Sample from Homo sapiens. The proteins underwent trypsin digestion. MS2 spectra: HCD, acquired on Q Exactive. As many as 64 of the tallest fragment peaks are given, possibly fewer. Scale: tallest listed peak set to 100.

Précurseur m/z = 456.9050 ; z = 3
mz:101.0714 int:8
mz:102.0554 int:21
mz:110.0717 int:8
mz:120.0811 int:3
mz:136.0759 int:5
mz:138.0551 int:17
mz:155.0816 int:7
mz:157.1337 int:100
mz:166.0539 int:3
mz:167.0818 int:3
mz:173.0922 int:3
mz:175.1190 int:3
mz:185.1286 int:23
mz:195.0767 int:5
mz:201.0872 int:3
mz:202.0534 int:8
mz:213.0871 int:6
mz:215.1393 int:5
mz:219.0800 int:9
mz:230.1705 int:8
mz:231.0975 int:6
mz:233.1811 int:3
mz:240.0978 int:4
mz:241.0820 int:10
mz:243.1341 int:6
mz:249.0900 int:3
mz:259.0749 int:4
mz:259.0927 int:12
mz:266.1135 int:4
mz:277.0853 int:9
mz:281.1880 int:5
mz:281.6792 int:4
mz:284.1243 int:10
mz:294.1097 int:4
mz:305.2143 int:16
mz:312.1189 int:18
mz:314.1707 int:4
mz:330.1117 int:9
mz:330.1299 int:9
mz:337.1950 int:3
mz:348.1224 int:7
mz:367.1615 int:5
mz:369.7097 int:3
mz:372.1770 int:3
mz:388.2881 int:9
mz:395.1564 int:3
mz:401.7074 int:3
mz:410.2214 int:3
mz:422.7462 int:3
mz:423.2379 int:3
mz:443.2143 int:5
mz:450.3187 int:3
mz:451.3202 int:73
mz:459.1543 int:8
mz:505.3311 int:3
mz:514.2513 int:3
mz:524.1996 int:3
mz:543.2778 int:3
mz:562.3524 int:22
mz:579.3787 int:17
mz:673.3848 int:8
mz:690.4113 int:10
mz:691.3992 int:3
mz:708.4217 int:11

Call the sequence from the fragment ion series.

The precursor at m/z 456.9050, charge 3+, has a neutral mass of 1367.693 Da.

y-ion ladder, read starting at the C-terminus, from H2O plus a proton (19.018):
y1 451.3202: +432.3024 = K(+304.21)
y2 579.3787: +128.0585 = Q
y3 708.4217: +129.0430 = E
The whole peptide (MH+) lies 660.28 above the last y ion, matching a gap that this step does not resolve

b series, reading in from the N-terminus, initial value a proton (1.007):
b2 185.1286: +184.1213 = possibly A + L/I
b3 314.1707: +129.0421 = E
b4 443.2143: +129.0436 = E
b5 514.2513: +71.0370 = A

Joining the ladders at b 514.2513 and y 708.4217: 147.03 = M(+15.99)

The steps fix <gap 184.1213>EEAM(+15.99)EQK(+304.21), where a mass stands for residues that they leave open.

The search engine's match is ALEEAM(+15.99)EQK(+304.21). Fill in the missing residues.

184.1213 Da is AL, whose residues add up to 184.121.
The peptide's calculated mass is 1367.693 Da.

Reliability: confident, 99%
Peak identities:
| m/z | ion |
|---|---|
| 101.07 | immonium Q |
| 102.06 | immonium E |
| 157.13 | a2 |
| 173.09 | EA-28 internal |
| 185.13 | b2 |
| 201.09 | EA internal |
| 215.14 | LE-28 internal |
| 219.08 | AM(+15.99) internal |
| 231.10 | EE-28 internal |
| 241.08 | EE-18 internal |
| 243.13 | LE internal |
| 249.09 | M(+15.99)E-28 internal |
| 259.07 | M(+15.99)E-18 internal |
| 259.09 | EE internal |
| 277.09 | M(+15.99)E internal |
| 281.68 | y2-17^2 |
| 305.21 | tag ion |
| 312.12 | EEA-18 internal |
| 314.17 | b3 |
| 330.11 | EAM(+15.99)-18 internal |
| 330.13 | EEA internal |
| 348.12 | EAM(+15.99) internal |
| 372.18 | LEE internal |
| 443.21 | b4 |
| 451.32 | y1 |
| 514.25 | b5 |
| 562.35 | y2-17 |
| 579.38 | y2 |
| 690.41 | y3-18 |
| 691.40 | y3-17 |
| 708.42 | y3 |